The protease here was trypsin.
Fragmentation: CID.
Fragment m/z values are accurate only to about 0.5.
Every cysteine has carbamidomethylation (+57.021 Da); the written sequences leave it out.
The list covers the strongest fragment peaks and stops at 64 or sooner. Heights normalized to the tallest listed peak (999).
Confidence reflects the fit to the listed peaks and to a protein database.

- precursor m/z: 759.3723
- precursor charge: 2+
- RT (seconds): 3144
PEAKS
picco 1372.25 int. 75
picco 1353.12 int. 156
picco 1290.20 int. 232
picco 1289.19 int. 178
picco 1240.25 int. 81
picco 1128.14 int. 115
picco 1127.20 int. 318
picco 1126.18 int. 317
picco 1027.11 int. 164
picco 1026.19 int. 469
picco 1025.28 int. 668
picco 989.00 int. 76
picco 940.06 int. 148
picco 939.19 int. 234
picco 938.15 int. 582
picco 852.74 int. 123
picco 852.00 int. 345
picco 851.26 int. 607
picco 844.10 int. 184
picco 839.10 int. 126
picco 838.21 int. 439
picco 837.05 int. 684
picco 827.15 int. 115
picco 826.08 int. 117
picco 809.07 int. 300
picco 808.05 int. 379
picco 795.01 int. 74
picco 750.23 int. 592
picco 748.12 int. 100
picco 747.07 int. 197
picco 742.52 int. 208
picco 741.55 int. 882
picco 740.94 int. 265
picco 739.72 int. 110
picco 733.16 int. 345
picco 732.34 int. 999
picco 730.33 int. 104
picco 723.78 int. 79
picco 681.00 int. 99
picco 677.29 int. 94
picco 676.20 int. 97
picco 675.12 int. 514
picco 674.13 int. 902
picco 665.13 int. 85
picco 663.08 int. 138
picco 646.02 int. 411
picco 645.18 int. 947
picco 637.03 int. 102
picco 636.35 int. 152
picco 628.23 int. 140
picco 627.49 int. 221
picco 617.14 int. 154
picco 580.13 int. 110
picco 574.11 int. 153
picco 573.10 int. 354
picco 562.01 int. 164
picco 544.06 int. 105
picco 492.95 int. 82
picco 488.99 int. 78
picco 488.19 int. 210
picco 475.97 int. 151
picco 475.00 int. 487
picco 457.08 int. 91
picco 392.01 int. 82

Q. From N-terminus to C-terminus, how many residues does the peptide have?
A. 13 residues in total.

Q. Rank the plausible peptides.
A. {"EVYTSTYGEDLLK": "99%"}

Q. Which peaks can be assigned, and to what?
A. 392.01 [b3], 475.00 [b4-H2O], 475.97 [b4-H2O 13C], 488.19 [y4], 488.99 [y4 13C], 492.95 [b4], 562.01 [b5-H2O], 580.13 [b5], 617.14 [y5], 645.18 [y11++], 663.08 [b6-H2O], 674.13 [y6], 675.12 [y6 13C], 681.00 [b6], 750.23 [parent-H2O++], 826.08 [b7-H2O], 837.05 [y7], 838.21 [y7 13C], 844.10 [b7], 938.15 [y8], 939.19 [y8 13C], 1025.28 [y9], 1026.19 [y9 13C], 1126.18 [y10], 1127.20 [b10-H2O], 1128.14 [b10-H2O 13C], 1240.25 [b11-H2O], 1289.19 [y11]

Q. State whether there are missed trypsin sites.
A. Zero.

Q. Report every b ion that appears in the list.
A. b3, b4, b5, b6 and b7.

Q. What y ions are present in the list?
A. y4, y5, y6, y7, y8, y9, y10 and y11.

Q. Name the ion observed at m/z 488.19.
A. Identity of m/z 488.19: y4 - the last 4 residues (DLLK), charge 1+.